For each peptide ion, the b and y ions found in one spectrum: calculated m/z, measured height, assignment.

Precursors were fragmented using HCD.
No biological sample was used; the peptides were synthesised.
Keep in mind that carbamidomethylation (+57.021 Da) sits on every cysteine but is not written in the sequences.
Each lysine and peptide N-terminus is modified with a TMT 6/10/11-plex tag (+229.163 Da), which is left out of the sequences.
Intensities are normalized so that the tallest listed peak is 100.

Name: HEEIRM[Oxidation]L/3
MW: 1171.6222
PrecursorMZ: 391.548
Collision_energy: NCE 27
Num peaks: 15
132.102 6 y1
184.118 32 b1++
248.639 28 b2++
313.161 34 b3++
367.229 100 b1
369.703 3 b4++
403.707 2 y6++
435.238 21 y3
447.753 12 b5++
496.272 16 b2
521.271 9 b6++
548.323 24 y4
625.314 16 b3
677.365 16 y5
806.408 7 y6

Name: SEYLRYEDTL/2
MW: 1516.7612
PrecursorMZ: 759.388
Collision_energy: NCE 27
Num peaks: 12
233.150 3 y2
317.202 2 b1
439.750 5 b5++
446.245 6 b2
521.282 2 b6++
585.803 9 b7++
609.308 2 b3
643.317 100 b8++
693.841 10 b9++
722.392 3 b4
796.384 1 y6
1072.531 3 y8

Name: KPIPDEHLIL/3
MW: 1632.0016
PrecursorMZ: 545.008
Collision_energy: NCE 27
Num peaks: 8
245.186 16 y2
294.218 7 b1++
399.286 5 b3++
505.326 56 b5++
569.847 60 b6++
624.372 14 y5
638.377 100 b7++
694.919 37 b8++

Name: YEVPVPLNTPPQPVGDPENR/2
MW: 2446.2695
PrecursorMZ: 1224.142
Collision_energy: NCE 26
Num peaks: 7
515.257 100 y4
522.276 23 b2
621.345 69 b3
817.466 38 b5
883.427 8 y8
1205.591 23 y11
1242.693 15 b9

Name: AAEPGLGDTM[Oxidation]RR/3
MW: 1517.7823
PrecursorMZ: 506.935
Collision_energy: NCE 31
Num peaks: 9
175.119 23 y1
290.155 69 y4++
372.244 8 b2
478.255 31 y3
501.287 100 b3
509.759 62 y9++
655.361 54 b5
672.843 8 b11++
940.494 31 b8

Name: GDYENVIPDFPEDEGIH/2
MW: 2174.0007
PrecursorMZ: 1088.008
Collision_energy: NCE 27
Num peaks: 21
156.077 66 y1
269.161 7 y2
287.192 1 b1
326.182 17 y3
402.219 13 b2
455.225 17 y4
565.282 3 b3
570.252 9 y5
694.325 7 b4
699.294 1 y6
796.347 24 y7
808.367 9 b5
907.436 33 b6
943.416 23 y8
1020.520 100 b7
1058.443 2 y9
1155.495 47 y10
1232.600 18 b9
1268.579 4 y11
1379.668 10 b10
1720.790 1 b13

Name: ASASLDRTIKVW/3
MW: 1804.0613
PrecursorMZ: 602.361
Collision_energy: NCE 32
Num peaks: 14
205.097 8 y1
301.207 11 b1
304.166 6 y2
388.239 6 b2
459.276 13 b3
465.764 21 b7++
516.332 100 y6++
546.308 21 b4
659.393 13 b5
661.423 25 y3
673.903 10 y9++
752.938 26 y11++
875.555 33 y5
1346.799 5 y9

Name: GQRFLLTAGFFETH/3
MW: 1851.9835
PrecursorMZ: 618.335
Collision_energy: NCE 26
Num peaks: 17
156.077 81 y1
257.124 41 y2
286.179 4 b3++
386.167 3 y3
416.256 1 b5++
472.798 4 b6++
523.321 3 b7++
533.235 2 y4
558.840 5 b8++
587.351 9 b9++
660.885 25 b10++
734.419 25 b11++
737.325 2 y6
798.940 100 b12++
808.362 2 y7
849.464 86 b13++
909.410 2 y8

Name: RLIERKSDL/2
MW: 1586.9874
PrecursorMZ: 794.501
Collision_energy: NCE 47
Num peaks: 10
386.271 100 b1
612.439 23 b3
627.924 18 b6++
671.440 19 b7++
691.419 20 y4
728.954 42 b8++
741.482 51 b4
897.583 22 b5
1089.646 22 y7
1202.731 22 y8